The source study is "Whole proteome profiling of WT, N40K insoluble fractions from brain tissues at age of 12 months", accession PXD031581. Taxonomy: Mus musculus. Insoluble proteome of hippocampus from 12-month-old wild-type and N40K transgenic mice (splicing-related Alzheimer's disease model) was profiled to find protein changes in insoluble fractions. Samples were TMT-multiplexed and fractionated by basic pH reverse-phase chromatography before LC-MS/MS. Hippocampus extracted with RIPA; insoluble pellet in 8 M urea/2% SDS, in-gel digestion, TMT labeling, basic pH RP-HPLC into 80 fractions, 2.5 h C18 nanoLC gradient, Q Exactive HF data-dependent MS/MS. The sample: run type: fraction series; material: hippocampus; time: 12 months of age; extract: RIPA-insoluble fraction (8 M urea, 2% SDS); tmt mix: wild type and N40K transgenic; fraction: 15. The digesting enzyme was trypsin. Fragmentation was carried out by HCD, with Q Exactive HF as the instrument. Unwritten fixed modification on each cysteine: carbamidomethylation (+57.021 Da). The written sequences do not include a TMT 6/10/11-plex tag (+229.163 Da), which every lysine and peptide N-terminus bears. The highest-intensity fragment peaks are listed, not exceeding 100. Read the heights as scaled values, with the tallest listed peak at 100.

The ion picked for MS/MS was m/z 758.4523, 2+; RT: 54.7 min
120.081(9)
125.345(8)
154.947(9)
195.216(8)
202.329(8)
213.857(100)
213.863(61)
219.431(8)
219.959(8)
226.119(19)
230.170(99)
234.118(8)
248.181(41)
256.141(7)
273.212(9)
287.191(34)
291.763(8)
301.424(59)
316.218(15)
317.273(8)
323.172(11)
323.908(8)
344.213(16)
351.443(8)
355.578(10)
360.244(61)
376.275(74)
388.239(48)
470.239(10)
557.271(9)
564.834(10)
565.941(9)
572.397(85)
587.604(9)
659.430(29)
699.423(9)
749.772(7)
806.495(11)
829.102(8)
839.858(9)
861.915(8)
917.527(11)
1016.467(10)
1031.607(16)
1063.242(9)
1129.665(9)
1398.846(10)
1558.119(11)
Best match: GTPPQFSPVK
Reliability: 99%
Mods: only the fixed ones; Mass error: +2.5 ppm; Matched intensity: 49%; Bonds covered: 7 of 9; Source protein: FAT atypical cadherin 1 (Fat1, A0A1L1SQU7); Protein positions: 343-352; Species: Mus musculus; Measured neutral mass: 1514.890 Da; Stretches of unproven order: P4-Q5, P8-V9
Peaks accounted for: 376.275: y1; 572.397: y3; 659.430: y4; 806.495: y5; 1031.607: y7; 564.834: y8++; 287.191: b1; 388.239: b2; 917.527: y6-NH3; 360.244: a2; 323.172: int. PPQ; 470.239: int. PPQF; 557.271: int. PPQFS; 120.081: imm F; 230.170: cleaved tag